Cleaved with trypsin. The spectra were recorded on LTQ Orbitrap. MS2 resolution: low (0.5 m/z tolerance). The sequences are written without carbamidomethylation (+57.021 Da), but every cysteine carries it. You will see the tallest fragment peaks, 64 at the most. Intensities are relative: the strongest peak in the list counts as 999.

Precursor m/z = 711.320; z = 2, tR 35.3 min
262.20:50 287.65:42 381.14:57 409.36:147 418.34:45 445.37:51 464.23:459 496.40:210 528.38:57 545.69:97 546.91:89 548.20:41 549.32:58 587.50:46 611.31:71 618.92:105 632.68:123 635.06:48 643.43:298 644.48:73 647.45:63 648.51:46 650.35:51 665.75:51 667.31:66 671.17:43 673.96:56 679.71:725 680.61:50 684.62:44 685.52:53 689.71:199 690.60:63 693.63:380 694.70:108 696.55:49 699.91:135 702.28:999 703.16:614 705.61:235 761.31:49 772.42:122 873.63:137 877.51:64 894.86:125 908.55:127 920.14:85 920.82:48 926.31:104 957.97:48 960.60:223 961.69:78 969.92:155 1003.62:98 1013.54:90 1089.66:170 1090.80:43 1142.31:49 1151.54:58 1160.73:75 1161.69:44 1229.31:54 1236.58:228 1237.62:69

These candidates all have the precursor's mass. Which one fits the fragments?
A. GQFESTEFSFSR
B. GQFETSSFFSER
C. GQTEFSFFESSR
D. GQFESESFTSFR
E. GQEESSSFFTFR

A; GQFESTEFSFSR. Matched b and y fragment ions: 16 for A, 8 for B, 6 for C, 9 for D and 3 for E.

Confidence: 99%
Explained peaks: y2 262.20 | y3 409.36 | y4 496.40 | y5 643.43 | y6 772.42 | y7 873.63 | y8 960.60 | y9 1089.66 | y9(2+) 545.69 | y10 1236.58 | y10(2+) 618.92 | b5 549.32 | b6 650.35 | b9 1013.54 | b10 1160.73 | b4-NH3 445.37 | b8-H2O 908.55 | precursor-H2O(2+) 702.28 | y5 M+1 644.48 | y8 M+1 961.69 | y9 M+1 1090.80 | b10 M+1 1161.69 | y10 M+1 1237.62